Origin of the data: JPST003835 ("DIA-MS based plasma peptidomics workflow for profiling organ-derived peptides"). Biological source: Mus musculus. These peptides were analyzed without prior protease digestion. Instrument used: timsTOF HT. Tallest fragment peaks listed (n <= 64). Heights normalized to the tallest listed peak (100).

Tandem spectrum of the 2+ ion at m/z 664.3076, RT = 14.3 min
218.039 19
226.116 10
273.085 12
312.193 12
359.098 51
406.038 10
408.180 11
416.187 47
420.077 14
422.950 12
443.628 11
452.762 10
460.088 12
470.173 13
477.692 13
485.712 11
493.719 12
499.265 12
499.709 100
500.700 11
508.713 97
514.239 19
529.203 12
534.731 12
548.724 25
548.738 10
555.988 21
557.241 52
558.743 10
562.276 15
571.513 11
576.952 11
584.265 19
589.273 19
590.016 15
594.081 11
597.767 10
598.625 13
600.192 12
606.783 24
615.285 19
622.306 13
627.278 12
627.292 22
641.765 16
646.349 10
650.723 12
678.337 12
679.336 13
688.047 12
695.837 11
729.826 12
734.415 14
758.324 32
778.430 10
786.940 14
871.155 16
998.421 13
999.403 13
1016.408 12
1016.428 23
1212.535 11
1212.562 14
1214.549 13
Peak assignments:
b10-18(2+) 499.709
b10(2+) 508.713
b11(2+) 557.241
b4 416.187
b7 758.324
b11-17(2+) 548.724
b12(2+) 606.783
b10 1016.428
b10-18 998.421
b10-17 999.403
y3 312.193
b6 627.278
b8(2+) 408.180
b12 1212.535
b12-18(2+) 597.767
Assignment: RSGDPNMGNSPVP
Est. probability: 0.99
Modified residues: none | Formula: C53H86N18O20S | Error: +1.5 ppm | Explained intensity: 41% | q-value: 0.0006 | Species: Mus musculus